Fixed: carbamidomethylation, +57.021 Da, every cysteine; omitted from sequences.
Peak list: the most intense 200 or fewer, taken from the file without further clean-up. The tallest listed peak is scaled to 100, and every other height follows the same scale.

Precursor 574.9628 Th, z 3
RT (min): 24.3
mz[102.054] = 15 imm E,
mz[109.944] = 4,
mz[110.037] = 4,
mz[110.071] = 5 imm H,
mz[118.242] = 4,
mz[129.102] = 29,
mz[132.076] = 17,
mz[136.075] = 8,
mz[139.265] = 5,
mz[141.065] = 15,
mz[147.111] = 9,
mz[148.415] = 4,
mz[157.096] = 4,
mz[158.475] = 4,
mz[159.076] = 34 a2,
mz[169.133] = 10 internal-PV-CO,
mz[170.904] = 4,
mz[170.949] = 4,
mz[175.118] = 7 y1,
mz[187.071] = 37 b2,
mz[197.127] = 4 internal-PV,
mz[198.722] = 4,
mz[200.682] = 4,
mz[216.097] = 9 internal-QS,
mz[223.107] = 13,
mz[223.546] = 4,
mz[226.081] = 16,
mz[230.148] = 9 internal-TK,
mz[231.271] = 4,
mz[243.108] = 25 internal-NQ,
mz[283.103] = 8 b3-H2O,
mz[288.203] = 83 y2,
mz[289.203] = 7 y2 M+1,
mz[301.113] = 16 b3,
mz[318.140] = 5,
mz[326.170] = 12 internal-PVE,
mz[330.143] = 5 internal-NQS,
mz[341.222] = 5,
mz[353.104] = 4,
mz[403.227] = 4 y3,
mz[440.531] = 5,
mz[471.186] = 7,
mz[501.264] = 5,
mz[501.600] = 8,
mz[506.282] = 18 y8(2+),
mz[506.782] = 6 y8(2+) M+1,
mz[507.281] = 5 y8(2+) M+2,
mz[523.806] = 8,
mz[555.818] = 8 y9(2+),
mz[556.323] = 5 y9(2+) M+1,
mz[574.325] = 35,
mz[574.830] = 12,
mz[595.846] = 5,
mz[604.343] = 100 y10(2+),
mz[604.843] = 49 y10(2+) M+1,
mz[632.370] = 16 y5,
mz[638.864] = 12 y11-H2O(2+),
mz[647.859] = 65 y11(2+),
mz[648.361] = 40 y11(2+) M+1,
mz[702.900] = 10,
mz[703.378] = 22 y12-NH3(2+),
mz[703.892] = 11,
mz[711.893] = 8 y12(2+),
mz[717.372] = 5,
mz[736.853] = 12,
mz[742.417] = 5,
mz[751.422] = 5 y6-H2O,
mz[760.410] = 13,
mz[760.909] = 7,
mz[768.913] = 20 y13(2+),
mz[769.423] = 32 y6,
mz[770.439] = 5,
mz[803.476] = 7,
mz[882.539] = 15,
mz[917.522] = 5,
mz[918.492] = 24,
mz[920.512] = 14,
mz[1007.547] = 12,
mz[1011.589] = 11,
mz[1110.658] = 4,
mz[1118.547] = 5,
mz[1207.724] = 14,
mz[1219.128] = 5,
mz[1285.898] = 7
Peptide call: GENQSPVELHTKDIR - 0.99
Modified residues: none; Molecular formula: C72H119N23O26; Mass error: -1.8 ppm; From protein: Carbonic anhydrase 3 (CA3, P07451); Residues: 25-39; Protein's organism: Homo sapiens; Precursor neutral mass: 1721.867 Da; Residues the ladder does not order: G1-E2, E8-L9, T11-K12

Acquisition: Species of origin: Homo sapiens. Protein cleavage by trypsin. Fragmentation mode: HCD.